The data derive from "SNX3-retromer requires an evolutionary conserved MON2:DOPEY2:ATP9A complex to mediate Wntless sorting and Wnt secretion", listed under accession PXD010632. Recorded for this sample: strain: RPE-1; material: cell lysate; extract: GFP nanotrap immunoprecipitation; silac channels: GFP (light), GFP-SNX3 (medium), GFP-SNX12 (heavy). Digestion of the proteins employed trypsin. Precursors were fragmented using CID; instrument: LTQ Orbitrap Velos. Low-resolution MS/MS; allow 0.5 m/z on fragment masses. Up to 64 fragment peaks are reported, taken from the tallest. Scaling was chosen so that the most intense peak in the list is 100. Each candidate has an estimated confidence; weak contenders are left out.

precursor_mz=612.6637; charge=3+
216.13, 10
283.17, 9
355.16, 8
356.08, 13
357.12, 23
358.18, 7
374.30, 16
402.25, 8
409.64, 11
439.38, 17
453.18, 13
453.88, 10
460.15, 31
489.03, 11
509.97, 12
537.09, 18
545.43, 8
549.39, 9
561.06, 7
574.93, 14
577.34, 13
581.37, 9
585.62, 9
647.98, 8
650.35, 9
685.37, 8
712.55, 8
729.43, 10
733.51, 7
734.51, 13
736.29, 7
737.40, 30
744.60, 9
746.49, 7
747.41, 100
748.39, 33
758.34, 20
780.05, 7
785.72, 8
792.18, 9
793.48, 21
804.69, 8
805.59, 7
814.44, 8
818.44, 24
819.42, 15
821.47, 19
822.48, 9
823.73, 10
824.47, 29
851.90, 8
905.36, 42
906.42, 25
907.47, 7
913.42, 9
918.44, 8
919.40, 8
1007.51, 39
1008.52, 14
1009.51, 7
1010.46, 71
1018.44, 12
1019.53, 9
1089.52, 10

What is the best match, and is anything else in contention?
IHAC[Carbamidomethyl]LYFIAPTGHSLK[Label:13C(6)15N(2)], probability 0.99

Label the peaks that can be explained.
- y_3, 355.16
- y_7++, 374.30
- y_8++, 409.64
- b_7++, 453.18
- b_8++, 509.97
- b_9++, 545.43
- y_5, 549.39
- b_5-H2O, 577.34
- y_6, 650.35
- y_7-H2O, 729.43
- y_7, 747.41
- y_7 13C, 748.39
- b_6, 758.34
- y_14++, 793.48
- y_8, 818.44
- y_8 13C, 819.42
- b_7, 905.36
- b_7 13C, 906.42
- b_8, 1018.44
- b_8 13C, 1019.53
- b_9, 1089.52